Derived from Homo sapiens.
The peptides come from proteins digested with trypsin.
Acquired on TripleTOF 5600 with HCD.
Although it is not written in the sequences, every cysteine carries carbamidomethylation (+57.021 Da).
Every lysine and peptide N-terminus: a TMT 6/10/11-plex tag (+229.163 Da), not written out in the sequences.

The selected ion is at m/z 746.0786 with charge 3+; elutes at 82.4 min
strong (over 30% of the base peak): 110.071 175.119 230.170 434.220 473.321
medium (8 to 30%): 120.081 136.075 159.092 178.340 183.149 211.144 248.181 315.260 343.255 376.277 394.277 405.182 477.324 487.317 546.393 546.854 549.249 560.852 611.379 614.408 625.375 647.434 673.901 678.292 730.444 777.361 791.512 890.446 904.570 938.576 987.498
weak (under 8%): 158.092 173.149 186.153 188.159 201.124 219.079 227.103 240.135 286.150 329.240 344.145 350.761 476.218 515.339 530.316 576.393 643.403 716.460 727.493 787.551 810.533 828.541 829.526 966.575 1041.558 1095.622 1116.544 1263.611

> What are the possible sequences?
{"LKSWFEPLVEDMQR": "99%"}

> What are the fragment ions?
175.119 [y1], 434.220 [y3], 549.249 [y4], 678.292 [y5], 777.361 [y6], 890.446 [y7], 987.498 [y8], 1116.544 [y9], 1263.611 [y10], 343.255 [b1], 350.761 [b2^2], 787.551 [b3], 394.277 [b3^2], 487.317 [b4^2], 560.852 [b5^2], 625.375 [b6^2], 673.901 [b7^2], 730.444 [b8^2], 158.092 [y1-17], 286.150 [y2-17], 315.260 [a1], 344.145 [VED internal], 120.081 [imm(F)], 159.092 [imm(W)], 230.170 [cleaved tag]

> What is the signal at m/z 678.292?
m/z 678.292 is due to y5, that is, the last 5 residues (EDMQR), charge 1+.

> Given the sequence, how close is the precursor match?
The expected m/z is 746.0782, making the error +0.5 ppm.

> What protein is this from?
Apolipoprotein E (APOE, P02649), residues 279 to 292.